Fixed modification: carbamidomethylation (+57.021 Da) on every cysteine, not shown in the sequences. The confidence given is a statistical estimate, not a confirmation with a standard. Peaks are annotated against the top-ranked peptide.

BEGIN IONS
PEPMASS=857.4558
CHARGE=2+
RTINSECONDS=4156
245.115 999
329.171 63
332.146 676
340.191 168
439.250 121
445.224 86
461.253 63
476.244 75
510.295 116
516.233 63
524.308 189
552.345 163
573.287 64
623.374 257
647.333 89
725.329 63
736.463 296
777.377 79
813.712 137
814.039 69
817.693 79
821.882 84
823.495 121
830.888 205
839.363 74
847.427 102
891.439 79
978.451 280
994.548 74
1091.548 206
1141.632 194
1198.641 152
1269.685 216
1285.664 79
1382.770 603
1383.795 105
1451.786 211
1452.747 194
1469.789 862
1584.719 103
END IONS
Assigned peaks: {"245.115": "y2+", "1469.789": "b14+", "332.146": "y3+", "1382.770": "b13+", "736.463": "b7+", "978.451": "y9+", "623.374": "b6+", "1269.685": "b12+", "1451.786": "b14-H2O+", "1091.548": "y10+", "1141.632": "b11+", "524.308": "b5+", "823.495": "b8+", "445.224": "y4+", "777.377": "y7+", "994.548": "b10+", "573.287": "y5+"}
Interpretation: ALPLEVISNGFQISPE, 99%
Chemical formula: C78H124N18O25 | Precursor mass error: -0.8 ppm | Backbone bonds with an ion: 10 of 15 | Termini: one end was not made by the enzyme | Residues whose order the peaks leave open: A1-E5, P15-E16

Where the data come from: Origin (species): Arabidopsis thaliana. The study examines how the Raf-like kinases Raf36 and Raf22, which act downstream of SnRK2 kinases, shape abscisic acid (ABA) signalling in Arabidopsis. Phosphoproteomes of wild-type and raf22raf36-1 double mutant plants were compared to find proteins phosphorylated downstream of these kinases. Phosphopeptide-enriched protein digests from Arabidopsis plants analysed by LC-MS/MS on a TripleTOF 5600. Digestion enzyme: trypsin. Mass spectrometer used: TripleTOF 5600.